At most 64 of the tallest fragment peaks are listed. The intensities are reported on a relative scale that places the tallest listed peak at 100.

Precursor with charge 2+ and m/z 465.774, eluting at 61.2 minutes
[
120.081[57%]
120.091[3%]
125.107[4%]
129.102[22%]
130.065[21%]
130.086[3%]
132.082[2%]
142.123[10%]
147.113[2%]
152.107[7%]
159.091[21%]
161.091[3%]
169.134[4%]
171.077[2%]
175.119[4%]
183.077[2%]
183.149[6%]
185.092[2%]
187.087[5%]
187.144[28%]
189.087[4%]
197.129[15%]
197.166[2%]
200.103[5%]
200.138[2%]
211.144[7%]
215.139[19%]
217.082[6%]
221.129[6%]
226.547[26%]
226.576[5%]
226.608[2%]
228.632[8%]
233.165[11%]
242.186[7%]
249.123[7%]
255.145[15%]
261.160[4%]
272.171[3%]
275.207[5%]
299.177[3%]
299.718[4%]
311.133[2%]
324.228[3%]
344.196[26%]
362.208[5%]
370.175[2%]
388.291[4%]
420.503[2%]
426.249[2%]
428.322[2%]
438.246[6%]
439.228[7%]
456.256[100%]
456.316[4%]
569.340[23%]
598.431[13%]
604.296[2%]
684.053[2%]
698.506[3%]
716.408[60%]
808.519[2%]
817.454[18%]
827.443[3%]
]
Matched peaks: y(1) +R 175.119 | y(2) +P 272.171 | y(4) +PS 456.256 | y(4)^2 228.632 | y(5) +L 569.340 | y(6) +F 716.408 | y(7) +T 817.454 | b(2) +LT 215.139 | b(3) +F 362.208 | y(2)-NH3 255.145 | y(4)-H2O 438.246 | y(4)-NH3 439.228 | b(2)-H2O 197.129 | b(3)-H2O 344.196 | a(2) 187.144 | LP-CO internal 183.149 | PS internal 185.092 | LP internal 211.144 | TF-CO internal 221.129 | FL-CO internal 233.165 | TF internal 249.123 | FL internal 261.160 | Imm-F 120.081
Candidate: LTFLPSPR (secure)
Mods: none; Calculated monoisotopic mass: 929.5335 Da; Cleavages seen: 6 of 7; Taxon: Fervidobacterium pennivorans; Observed mass: 929.533 Da; Residues whose order the peaks leave open: P5-S6

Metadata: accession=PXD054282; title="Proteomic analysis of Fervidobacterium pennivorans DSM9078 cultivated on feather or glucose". The sample material stems from Fervidobacterium pennivorans DSM 9078. Conditions of this sample: strain: DSM 9078; genome: CP003260. Proteins were digested with trypsin. The measurements were made on Orbitrap Exploris 480.